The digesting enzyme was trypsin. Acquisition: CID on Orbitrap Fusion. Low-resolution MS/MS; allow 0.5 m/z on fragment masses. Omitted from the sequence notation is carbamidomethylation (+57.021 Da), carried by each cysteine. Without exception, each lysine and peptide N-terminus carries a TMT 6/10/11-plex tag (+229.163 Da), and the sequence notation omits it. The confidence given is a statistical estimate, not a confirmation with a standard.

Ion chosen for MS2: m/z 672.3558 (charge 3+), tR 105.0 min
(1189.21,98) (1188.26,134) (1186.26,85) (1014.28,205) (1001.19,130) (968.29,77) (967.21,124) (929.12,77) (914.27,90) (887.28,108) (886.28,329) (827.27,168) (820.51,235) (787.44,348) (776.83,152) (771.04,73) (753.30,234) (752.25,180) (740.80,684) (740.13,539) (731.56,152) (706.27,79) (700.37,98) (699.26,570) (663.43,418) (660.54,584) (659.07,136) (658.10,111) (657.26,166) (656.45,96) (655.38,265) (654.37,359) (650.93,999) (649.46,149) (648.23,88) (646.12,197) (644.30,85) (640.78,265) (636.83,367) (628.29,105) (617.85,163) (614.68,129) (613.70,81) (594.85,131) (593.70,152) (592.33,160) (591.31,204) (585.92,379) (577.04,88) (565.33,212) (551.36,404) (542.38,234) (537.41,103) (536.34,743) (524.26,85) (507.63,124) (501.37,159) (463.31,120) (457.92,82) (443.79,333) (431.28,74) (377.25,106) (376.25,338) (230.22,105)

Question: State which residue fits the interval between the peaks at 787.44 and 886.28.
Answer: Gap of 98.84 observed, consistent with residue mass 99.07 for valine (V).

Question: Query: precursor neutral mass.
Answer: 2014.046 Da. Working: subtract the proton mass 1.00728 from the m/z, then multiply by 3.

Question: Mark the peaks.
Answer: y2 at 536.34, b11^2 at 740.80, y3 at 699.26, b8^2 at 551.36, b9-18^2 at 585.92, b5 at 787.44, y1 at 376.25, b6^2 at 443.79, b6 at 886.28, b8-18^2 at 542.38, y7^2 at 565.33, y4 at 827.27, y6^2 at 501.37, b11-18^2 at 731.56, b10^2 at 659.07, y8^2 at 614.68, b7^2 at 507.63, b6+i at 887.28, y1+i at 377.25, y2+i at 537.41, y3+i at 700.37, y5 at 914.27, y5^2 at 457.92

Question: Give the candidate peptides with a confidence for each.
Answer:
1. ELDSLVQSSQYCK - 99%